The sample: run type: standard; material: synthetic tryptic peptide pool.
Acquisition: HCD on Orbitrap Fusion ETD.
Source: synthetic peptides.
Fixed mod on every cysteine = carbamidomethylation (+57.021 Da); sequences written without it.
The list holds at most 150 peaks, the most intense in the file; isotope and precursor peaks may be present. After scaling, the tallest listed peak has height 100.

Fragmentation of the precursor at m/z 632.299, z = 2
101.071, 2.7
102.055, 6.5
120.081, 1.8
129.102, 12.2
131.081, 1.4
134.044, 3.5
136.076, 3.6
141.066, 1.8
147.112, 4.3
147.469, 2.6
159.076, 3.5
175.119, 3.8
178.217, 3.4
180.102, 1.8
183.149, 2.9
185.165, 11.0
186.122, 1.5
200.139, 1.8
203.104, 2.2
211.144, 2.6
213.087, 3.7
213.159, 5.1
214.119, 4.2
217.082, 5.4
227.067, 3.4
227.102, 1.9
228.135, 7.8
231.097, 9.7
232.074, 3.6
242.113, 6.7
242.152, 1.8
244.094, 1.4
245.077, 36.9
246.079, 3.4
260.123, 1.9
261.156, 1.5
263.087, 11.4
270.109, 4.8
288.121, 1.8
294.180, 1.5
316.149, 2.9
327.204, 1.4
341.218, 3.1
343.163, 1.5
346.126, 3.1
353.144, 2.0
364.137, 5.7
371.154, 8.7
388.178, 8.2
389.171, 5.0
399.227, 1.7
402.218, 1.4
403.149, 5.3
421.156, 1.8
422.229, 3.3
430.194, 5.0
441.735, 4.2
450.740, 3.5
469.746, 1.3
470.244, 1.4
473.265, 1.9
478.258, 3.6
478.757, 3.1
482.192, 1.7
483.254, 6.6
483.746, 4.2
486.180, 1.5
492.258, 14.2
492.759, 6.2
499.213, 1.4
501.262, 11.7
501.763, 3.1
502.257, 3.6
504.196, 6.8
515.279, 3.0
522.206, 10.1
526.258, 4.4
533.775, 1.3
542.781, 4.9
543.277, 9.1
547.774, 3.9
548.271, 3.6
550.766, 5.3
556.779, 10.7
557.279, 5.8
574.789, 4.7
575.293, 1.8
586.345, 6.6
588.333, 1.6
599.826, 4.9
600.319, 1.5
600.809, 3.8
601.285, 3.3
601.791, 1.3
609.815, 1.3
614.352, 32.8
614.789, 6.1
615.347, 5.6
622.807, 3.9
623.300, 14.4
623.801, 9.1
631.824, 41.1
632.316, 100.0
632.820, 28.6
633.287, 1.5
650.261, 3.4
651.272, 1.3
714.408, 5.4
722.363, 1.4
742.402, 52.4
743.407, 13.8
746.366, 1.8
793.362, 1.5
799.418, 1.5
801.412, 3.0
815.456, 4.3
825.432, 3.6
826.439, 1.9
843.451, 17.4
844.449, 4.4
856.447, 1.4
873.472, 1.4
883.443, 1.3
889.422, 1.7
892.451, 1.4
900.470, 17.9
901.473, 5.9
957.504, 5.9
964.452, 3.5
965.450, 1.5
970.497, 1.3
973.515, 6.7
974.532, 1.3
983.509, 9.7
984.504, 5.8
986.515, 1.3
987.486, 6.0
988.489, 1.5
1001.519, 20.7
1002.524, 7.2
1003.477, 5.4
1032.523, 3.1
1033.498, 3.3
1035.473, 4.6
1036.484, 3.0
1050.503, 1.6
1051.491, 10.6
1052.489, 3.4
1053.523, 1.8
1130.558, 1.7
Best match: ACRLLQTGTED
Match confidence: probable
Competing matches: none
Modifications: only the fixed ones
Formula: C50H86N16O20S
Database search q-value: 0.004
Precursor neutral mass: 1262.583 Da
Peak identities: 134.04: y1 | 263.09: y2 | 364.14: y3 | 421.16: y4 | 522.21: y5 | 650.26: y6 | 1032.52: y9 | 232.07: b2 | 388.18: b3 | 501.26: b4 | 614.35: b5 | 742.40: b6 | 843.45: b7 | 422.23: b7++ | 900.47: b8 | 450.74: b8++ | 1001.52: b9 | 1130.56: b10 | 245.08: y2-H2O | 346.13: y3-H2O | 403.15: y4-H2O | 504.20: y5-H2O | 371.15: b3-NH3 | 483.25: b4-H2O | 825.43: b7-H2O | 883.44: b8-NH3 | 441.74: b8-H2O++ | 983.51: b9-H2O | 492.26: b9-H2O++ | 556.78: b10-H2O++ | 473.27: a4 | 586.35: a5 | 714.41: a6 | 815.46: a7 | 973.52: a9 | 623.30: p-H2O++ | 131.08: internal TG-CO | 141.07: internal TG-H2O | 159.08: internal TG | 203.10: internal TE-CO | 213.09: internal TE-H2O | 231.10: internal TE | 242.11: internal TGT-H2O | 242.15: internal LQ | 260.12: internal TGT | 270.11: internal GTE-H2O | 288.12: internal GTE | 389.17: internal TGTE | 101.07: immonium Q | 102.06: immonium E | 246.08: y2-H2O 13C | 492.76: b9-H2O++ 13C | 502.26: b4 13C | 557.28: b10-H2O++ 13C | 615.35: b5 13C | 623.80: p-H2O++ 13C | 651.27: y6 13C | 743.41: b6 13C | 826.44: b7-H2O 13C | 844.45: b7 13C | 901.47: b8 13C | 974.53: a9 13C | 984.50: b9-H2O 13C | 1002.52: b9 13C